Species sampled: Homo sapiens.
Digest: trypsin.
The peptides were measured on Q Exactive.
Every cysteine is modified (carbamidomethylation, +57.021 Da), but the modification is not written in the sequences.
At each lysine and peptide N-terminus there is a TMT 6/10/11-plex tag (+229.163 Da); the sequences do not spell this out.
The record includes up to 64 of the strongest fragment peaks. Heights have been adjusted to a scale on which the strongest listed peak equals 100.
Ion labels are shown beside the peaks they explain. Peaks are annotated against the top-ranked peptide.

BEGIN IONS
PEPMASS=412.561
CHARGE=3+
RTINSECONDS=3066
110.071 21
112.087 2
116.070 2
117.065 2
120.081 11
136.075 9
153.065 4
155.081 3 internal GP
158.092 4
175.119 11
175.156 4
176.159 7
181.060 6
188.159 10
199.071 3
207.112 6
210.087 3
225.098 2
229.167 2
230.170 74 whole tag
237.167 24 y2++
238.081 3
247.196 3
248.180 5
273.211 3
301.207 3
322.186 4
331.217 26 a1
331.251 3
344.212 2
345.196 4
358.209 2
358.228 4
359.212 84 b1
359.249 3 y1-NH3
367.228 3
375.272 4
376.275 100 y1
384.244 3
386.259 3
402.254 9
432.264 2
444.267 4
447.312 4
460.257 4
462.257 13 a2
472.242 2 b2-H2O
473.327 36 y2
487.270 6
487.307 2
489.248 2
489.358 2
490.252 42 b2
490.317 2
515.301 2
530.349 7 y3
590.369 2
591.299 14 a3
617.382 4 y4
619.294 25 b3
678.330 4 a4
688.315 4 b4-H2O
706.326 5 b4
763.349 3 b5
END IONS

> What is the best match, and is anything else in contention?
EMESGPK
Chance of being right: 99%

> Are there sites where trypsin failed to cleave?
No site was missed.

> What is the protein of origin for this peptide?
Hematopoietic lineage cell-specific protein (HCLS1, P14317), residues 72 to 78.

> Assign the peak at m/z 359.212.
Assignment for m/z 359.212: b1, i.e. the first residue (E), charge 1+.